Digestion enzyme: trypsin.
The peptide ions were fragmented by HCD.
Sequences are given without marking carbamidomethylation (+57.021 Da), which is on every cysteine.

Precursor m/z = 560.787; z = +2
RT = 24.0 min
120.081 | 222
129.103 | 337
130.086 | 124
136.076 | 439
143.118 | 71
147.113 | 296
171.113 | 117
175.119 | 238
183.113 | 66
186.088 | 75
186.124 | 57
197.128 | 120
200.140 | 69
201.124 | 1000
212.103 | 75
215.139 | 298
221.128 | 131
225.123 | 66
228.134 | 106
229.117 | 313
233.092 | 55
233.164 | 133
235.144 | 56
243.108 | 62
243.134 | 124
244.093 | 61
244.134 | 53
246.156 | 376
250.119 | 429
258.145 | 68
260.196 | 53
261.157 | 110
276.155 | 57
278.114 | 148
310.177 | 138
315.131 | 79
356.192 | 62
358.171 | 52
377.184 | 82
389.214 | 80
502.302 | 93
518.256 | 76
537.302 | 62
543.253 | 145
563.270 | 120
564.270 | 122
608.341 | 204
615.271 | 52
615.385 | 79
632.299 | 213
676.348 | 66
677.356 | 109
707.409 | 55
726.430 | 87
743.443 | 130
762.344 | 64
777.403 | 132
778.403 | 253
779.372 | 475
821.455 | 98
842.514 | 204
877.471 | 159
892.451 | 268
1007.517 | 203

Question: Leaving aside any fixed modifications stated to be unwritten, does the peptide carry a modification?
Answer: No, none to report.

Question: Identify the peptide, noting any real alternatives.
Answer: DIIFNENQK
Confidence: 99%

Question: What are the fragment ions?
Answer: {"120.081": "imm F", "129.103": "y1-H2O", "130.086": "y1-NH3", "147.113": "y1", "201.124": "a2", "229.117": "b2", "258.145": "y2-NH3", "389.214": "y3", "518.256": "y4", "615.271": "y5-NH3", "632.299": "y5", "762.344": "y6-NH3", "779.372": "y6", "892.451": "y7"}
Further peaks fit a co-eluting peptide: NYVQINQLK, 2+, precursor 560.31. Ions: y2 260.196, b2 278.114, b3 377.184, y4 502.302, y5 615.385, y6 743.443, y7 842.514